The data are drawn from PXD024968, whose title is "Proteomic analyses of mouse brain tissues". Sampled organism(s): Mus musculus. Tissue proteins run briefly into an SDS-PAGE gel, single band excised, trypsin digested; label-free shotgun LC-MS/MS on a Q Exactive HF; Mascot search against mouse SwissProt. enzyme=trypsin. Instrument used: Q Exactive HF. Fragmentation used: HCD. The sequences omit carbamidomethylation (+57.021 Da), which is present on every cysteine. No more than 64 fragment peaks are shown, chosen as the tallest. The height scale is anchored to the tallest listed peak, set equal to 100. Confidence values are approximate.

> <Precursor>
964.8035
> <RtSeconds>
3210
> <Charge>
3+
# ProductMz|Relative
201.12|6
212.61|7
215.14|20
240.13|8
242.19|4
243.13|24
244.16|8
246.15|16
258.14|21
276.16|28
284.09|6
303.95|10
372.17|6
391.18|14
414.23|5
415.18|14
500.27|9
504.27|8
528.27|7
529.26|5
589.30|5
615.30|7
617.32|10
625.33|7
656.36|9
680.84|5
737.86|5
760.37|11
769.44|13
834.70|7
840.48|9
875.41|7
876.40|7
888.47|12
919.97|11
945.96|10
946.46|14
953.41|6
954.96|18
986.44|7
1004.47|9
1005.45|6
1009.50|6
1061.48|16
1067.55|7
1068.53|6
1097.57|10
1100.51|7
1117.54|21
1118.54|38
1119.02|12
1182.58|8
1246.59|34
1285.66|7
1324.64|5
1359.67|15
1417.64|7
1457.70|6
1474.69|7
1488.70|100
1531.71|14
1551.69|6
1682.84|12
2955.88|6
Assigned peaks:
| m/z | ion |
|---|---|
| 215.14 | a2 |
| 243.13 | b2 |
| 258.14 | y2-H2O |
| 276.16 | y2 |
| 391.18 | y3 |
| 414.23 | internal-GDLK |
| 415.18 | b4 |
| 504.27 | y4 |
| 528.27 | b5 |
| 615.30 | y5-NH3 |
| 656.36 | b6 |
| 760.37 | y6 |
| 769.44 | b7 |
| 840.48 | b8 |
| 888.47 | y7 |
| 1097.57 | b10 |
| 1100.51 | y9-NH3 |
| 1117.54 | y9 |
| 1119.02 | y19++ |
| 1246.59 | y10 |
| 1285.66 | b12 |
Potential peptides:
* LEGDLKLAQESTM[Oxidation]DVENDKQQLDEK: probable
Mods: oxidation on M13
Precursor error: +6.2 ppm
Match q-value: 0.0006
Species: Mus musculus
Observed mass: 2891.389 Da
Order taken from the database: L1-E2, G3-D4, Q9-E10, S11-T12, M13-V15, N17-D18, E24-K25